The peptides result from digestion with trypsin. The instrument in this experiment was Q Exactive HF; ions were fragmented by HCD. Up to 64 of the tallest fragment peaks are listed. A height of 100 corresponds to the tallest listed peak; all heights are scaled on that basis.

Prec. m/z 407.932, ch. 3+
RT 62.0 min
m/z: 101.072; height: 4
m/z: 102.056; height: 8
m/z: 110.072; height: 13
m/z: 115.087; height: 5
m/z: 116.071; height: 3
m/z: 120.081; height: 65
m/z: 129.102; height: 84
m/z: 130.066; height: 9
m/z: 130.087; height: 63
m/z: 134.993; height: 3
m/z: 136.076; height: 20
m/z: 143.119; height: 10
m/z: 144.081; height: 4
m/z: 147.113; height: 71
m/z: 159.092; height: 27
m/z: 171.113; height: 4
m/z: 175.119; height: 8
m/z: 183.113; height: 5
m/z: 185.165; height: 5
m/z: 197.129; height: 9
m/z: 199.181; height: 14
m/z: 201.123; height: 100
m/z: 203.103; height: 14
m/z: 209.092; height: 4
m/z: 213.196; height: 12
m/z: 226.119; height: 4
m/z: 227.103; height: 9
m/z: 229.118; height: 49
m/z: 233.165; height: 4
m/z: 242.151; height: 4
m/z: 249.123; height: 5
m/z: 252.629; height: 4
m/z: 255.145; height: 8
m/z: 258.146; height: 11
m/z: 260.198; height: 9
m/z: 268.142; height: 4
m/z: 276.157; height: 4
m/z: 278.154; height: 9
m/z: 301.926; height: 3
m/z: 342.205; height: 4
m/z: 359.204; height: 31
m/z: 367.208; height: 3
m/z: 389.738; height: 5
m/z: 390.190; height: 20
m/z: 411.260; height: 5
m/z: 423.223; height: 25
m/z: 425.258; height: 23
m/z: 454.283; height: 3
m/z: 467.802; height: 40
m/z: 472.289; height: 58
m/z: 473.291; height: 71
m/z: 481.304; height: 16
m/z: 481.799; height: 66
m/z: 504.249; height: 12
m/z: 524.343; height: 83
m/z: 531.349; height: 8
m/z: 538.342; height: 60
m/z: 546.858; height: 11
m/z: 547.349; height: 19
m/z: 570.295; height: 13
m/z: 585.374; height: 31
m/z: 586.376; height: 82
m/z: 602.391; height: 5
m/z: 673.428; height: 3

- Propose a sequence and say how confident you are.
  [-17.0265]-QRVAIARAILK
Estimated confidence: 90%

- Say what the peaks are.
  147.11 = y1; 260.20 = y2; 268.14 = b2; 367.21 = b3; 389.74 = b7^2+; 425.26 = b8^2+; 481.80 = b9^2+; 538.34 = b10^2+; 129.10 = y1-H2O; 130.09 = y1-NH3; 473.29 = b9-NH3^2+; 101.07 = Q immonium